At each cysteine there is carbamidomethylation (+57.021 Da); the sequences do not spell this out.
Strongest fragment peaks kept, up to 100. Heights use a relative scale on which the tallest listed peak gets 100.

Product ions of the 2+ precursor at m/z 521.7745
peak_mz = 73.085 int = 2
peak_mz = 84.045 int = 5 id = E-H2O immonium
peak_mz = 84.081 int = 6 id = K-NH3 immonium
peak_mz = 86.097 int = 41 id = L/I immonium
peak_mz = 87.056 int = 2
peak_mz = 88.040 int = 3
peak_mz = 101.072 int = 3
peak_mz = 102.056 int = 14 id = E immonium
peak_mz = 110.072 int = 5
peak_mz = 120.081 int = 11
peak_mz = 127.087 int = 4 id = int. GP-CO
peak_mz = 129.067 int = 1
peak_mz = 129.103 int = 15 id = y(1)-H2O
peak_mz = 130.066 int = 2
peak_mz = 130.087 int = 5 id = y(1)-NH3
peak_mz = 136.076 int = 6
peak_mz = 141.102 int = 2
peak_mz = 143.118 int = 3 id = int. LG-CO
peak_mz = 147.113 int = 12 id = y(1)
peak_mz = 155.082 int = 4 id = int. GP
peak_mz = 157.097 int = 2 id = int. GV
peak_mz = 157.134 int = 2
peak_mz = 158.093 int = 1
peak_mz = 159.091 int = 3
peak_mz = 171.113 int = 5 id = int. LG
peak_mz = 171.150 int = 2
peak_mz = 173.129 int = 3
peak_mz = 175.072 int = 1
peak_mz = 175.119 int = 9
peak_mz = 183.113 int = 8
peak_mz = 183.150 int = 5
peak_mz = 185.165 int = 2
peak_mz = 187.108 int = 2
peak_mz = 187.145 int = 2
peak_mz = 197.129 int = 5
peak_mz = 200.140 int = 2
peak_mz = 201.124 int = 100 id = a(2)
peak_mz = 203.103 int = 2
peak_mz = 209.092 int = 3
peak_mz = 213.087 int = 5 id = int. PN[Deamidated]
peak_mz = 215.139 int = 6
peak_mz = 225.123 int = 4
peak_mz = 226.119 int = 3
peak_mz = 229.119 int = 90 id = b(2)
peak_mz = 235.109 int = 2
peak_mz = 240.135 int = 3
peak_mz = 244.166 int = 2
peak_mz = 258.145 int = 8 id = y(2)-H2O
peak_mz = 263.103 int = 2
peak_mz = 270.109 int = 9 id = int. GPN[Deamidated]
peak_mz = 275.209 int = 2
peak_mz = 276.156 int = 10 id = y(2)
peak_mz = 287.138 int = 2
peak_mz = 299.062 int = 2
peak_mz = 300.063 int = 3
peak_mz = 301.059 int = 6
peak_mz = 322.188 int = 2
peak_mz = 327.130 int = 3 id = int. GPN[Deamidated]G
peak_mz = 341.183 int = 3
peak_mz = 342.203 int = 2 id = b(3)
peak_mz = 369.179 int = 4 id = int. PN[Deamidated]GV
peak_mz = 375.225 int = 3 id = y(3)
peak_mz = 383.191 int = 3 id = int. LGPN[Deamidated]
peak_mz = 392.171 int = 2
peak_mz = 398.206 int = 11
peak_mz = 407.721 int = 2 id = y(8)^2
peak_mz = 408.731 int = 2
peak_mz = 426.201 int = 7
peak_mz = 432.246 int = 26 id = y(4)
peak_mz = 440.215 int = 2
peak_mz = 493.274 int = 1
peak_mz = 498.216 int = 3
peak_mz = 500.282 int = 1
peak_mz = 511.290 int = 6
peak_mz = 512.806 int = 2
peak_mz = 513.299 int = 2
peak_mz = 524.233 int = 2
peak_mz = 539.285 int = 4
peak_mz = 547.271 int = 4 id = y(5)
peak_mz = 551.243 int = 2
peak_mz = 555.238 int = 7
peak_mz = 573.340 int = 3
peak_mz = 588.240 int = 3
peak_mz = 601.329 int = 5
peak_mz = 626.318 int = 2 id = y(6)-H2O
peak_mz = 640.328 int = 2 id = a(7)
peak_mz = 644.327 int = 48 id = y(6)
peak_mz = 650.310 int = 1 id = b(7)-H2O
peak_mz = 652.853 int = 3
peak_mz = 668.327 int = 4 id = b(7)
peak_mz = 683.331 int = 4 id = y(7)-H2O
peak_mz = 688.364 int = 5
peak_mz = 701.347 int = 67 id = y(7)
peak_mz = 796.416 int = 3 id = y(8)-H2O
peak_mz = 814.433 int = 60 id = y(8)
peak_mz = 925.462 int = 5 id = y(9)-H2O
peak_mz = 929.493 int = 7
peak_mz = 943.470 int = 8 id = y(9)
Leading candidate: VELGPN[Deamidated]GVEK 99%
Modifications: deamidation on N6; Chemical formula: C45H75N11O17; Monoisotopic mass: 1041.5342 Da; Explained intensity: 74%; Bond coverage: 9 of 9; Residues the ladder does not order: none

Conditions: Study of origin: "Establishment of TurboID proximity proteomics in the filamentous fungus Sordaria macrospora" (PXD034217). Origin (species): Sordaria macrospora. The digestion used trypsin. MS/MS acquired on Q Exactive HF. Peaks come from MaxQuant's processed lists, in which most multiply charged fragments are given as 1+.